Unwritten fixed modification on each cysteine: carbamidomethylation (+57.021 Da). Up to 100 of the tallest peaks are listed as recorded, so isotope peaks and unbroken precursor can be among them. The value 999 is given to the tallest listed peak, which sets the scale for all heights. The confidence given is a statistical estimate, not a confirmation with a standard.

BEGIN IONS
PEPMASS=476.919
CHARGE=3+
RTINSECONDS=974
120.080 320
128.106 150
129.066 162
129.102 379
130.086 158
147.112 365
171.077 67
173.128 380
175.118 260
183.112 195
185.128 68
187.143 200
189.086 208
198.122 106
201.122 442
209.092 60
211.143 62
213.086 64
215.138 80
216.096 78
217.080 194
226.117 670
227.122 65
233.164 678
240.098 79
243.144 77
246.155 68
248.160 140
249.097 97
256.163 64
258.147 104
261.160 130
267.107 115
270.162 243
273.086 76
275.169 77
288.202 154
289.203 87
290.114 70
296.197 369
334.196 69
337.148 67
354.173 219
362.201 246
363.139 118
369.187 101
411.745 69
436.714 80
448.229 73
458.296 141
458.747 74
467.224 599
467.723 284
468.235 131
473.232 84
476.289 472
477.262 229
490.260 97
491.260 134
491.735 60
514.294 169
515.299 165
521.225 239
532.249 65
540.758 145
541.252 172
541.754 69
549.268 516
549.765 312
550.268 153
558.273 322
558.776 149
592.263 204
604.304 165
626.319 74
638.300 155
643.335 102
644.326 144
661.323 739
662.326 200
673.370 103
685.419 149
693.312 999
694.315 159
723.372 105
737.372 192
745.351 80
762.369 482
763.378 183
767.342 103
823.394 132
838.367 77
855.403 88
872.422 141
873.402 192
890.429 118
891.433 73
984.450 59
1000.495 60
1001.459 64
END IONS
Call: VTIPQQTGNQSQK - high
Formula: C59H101N19O22; Theoretical neutral mass: 1427.7369 Da; Bond coverage: 10 of 12; From protein: Argonaute protein wago-1 (wago-1, Q21770); Residues: 436-448; Precursor neutral mass: 1427.735 Da
Assignments: 661.32 y6, 549.27 y10-H2O 2+, 762.37 y7, 201.12 b2, 173.13 a2, 129.10 y1-H2O, 296.20 b3-H2O, 147.11 y1, 558.27 y10 2+, 549.77 y10-H2O 2+ iso1, 362.20 y3, 354.17 PQQ internal, 662.33 y6 iso1, 183.11 b2-H2O, 873.40 y8-NH3, 763.38 y7 iso1, 604.30 y5, 130.09 y1-NH3, 550.27 y10-H2O 2+ iso2, 558.78 y10 2+ iso1, 872.42 y8-H2O, 890.43 y8, 258.15 y2-NH3, 490.26 y4, 473.23 y4-NH3, 436.71 y8-H2O 2+, 745.35 y7-NH3, 275.17 y2, 891.43 y8 iso1, 1001.46 y9-NH3

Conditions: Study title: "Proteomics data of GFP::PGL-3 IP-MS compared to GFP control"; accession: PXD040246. Biological source: Caenorhabditis elegans. Conditions of this sample: material: embryos; treatment: heat stress (26 °C); extract: GFP-Trap immunoprecipitation. For digestion, trypsin was used. Run on Orbitrap Exploris 480, fragmented with HCD.